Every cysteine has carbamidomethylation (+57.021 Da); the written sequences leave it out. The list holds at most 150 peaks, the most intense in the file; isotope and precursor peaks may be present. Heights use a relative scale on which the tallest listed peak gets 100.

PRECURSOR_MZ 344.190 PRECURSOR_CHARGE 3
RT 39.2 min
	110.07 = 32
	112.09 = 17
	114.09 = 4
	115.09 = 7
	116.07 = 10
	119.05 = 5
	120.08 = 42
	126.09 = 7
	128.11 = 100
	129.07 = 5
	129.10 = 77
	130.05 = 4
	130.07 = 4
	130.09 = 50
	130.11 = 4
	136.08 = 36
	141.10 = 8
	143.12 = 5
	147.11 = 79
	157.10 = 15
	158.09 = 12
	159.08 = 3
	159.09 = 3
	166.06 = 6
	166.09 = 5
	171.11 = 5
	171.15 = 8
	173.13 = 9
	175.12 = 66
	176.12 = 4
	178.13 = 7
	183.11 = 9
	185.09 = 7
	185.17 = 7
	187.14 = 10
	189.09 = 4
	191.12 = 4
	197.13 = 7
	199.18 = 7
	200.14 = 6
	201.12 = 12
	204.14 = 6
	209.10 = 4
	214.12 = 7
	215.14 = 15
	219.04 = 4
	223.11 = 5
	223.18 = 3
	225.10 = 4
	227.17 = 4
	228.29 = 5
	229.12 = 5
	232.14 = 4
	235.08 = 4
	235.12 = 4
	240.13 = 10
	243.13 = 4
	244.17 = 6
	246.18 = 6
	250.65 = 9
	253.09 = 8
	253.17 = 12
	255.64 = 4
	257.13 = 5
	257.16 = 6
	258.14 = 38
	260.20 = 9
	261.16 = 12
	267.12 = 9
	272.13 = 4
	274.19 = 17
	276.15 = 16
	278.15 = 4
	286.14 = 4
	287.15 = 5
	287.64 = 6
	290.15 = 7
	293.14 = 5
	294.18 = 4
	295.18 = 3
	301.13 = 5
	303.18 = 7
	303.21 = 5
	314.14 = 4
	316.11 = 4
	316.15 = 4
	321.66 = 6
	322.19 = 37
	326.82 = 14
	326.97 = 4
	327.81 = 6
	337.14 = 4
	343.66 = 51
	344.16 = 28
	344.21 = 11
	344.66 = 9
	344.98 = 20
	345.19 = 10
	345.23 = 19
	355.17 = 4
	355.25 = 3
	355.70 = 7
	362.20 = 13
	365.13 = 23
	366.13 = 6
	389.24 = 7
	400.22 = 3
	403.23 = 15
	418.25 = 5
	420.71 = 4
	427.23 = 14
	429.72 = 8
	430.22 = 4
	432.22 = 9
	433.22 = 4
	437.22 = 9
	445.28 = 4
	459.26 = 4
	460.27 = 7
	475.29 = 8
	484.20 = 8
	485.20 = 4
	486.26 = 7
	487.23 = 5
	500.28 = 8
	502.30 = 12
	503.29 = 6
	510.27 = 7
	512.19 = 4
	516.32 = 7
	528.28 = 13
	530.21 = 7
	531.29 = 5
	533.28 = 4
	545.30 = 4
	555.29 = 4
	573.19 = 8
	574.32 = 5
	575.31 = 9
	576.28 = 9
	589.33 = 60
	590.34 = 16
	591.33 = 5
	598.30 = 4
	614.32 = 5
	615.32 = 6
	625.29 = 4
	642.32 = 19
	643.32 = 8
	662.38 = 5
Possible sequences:
1) (+42.01)-IRDTNIEK - fair
Precursor neutral mass: 1029.548 Da
Labelled peaks: 112.09 Imm-R-NH3; 128.11 a1; 129.10 y1-H2O; 130.07 y2-NH3^2+; 130.09 y1-NH3; 147.11 y1; 214.12 b3^2+; 255.64 b4-H2O^2+; 258.14 y2-H2O; 276.15 y2; 295.18 b2-NH3; 321.66 b5^2+; 389.24 y3; 427.23 b3; 429.72 y7-NH3^2+; 430.22 y7-NH3^2+ iso1; 486.26 y4-NH3; 487.23 RDTN internal; 500.28 a4; 503.29 y4; 510.27 b4-H2O; 528.28 b4; 614.32 a5; 625.29 b5-NH3; 642.32 b5

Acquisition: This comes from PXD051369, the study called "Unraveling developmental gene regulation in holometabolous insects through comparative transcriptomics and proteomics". The sample was taken from Bombyx mori. Conditions of this sample: material: whole animal; time: egg, freshly laid (white); stage: egg. For digestion, trypsin was used. The mass spectrometer used was Orbitrap Exploris 480, with HCD as the fragmentation method.